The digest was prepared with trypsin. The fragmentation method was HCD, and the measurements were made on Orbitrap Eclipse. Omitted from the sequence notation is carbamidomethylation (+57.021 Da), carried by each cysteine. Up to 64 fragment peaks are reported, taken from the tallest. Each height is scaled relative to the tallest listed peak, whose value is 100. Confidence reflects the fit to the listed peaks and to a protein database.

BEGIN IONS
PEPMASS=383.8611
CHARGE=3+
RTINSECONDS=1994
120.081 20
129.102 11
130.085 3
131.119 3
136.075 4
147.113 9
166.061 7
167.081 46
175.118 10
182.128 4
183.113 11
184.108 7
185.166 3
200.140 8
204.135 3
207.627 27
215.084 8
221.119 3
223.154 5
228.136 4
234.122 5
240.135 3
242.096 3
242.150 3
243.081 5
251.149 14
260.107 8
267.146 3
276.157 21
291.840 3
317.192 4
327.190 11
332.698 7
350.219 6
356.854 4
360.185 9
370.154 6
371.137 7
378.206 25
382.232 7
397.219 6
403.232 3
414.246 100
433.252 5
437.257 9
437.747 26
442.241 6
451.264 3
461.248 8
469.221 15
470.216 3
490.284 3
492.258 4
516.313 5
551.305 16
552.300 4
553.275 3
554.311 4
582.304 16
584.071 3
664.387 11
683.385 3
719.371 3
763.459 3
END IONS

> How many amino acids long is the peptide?
Its length is 10 residues.

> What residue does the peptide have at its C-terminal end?
R, that is, arginine.

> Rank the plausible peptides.
[-17.0265]-QM[+15.9949]QVLHPAAR
ID confidence: very likely, 90%
Could also be: none in contention

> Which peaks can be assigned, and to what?
175.118 = y1; 207.627 = y4 2+; 240.135 = int. PAA; 276.157 = y5 2+; 317.192 = y3; 332.698 = y6 2+; 350.219 = int. VLH; 382.232 = y7 2+; 397.219 = y4-NH3; 414.246 = y4; 437.747 = y8-NH3 2+; 551.305 = y5; 664.387 = y6; 763.459 = y7